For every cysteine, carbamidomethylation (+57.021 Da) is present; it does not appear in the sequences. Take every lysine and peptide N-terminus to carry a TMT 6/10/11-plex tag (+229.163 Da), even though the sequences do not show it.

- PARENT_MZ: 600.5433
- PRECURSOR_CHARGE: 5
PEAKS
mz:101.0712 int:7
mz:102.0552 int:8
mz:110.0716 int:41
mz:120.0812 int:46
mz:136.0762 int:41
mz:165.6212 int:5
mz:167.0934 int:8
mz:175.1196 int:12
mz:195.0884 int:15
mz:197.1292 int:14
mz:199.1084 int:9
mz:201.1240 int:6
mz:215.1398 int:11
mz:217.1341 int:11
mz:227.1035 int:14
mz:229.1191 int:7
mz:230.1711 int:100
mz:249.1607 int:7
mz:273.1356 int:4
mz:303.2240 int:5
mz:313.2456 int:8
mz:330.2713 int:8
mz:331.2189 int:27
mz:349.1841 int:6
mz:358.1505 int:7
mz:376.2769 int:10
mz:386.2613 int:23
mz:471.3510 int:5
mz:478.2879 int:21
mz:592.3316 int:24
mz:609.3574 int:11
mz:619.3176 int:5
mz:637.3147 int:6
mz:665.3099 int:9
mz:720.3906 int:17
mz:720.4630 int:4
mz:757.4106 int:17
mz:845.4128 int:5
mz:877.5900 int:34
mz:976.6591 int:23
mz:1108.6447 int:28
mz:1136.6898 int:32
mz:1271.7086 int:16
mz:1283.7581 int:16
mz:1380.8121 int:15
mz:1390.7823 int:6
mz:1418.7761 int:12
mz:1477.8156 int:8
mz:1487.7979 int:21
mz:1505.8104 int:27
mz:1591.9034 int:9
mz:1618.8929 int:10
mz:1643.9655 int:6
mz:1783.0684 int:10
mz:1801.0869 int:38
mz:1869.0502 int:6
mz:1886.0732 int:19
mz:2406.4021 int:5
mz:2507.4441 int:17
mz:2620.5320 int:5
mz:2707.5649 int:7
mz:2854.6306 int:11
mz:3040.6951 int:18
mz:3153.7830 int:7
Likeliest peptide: QETYKYFSLPFCVGSKK, 0.99
Mods: only the fixed ones | Formula: C129[13C]16H224N26[15N]4O35S | Calculated monoisotopic mass: 2997.6809 Da | Bond coverage: 10 of 16 | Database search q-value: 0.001 | Protein match: Transmembrane 9 superfamily member 3 (TM9SF3, Q9HD45) | Location: 55-71 | Precursor neutral mass: 2997.680 Da | Stretches of unproven order: Q1-K5, G14-K16
Peak assignments:
| m/z | ion |
|---|---|
| 376.2769 | y1 |
| 877.5900 | y4 |
| 976.6591 | y5 |
| 1136.6898 | y6 |
| 1283.7581 | y7 |
| 1380.8121 | y8 |
| 1108.6447 | b5 |
| 1271.7086 | b6 |
| 1418.7761 | b7 |
| 1505.8104 | b8 |
| 1618.8929 | b9 |
| 1487.7979 | b8-H2O |
| 1390.7823 | a7 |
| 1477.8156 | a8 |
| 101.0712 | Imm-Q |
| 102.0552 | Imm-E |
| 120.0812 | Imm-F |
| 136.0762 | Imm-Y |
| 230.1711 | whole tag |

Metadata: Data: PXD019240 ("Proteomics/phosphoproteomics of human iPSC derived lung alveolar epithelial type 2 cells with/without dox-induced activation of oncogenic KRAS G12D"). The analysed material came from Homo sapiens. Recorded for this sample: strain: iPSC line with NKX2-1 GFP and SFTPC tdTomato reporters; material: iPSC-derived alveolar epithelial type 2 cells; genotype: doxycycline-inducible KRAS G12D in AAVS1; extract: whole proteome; tmt mix: doxycycline vs vehicle. enzyme=trypsin. MS instrument: Q Exactive HF-X. Note that fragments of known charge are reported as if singly charged.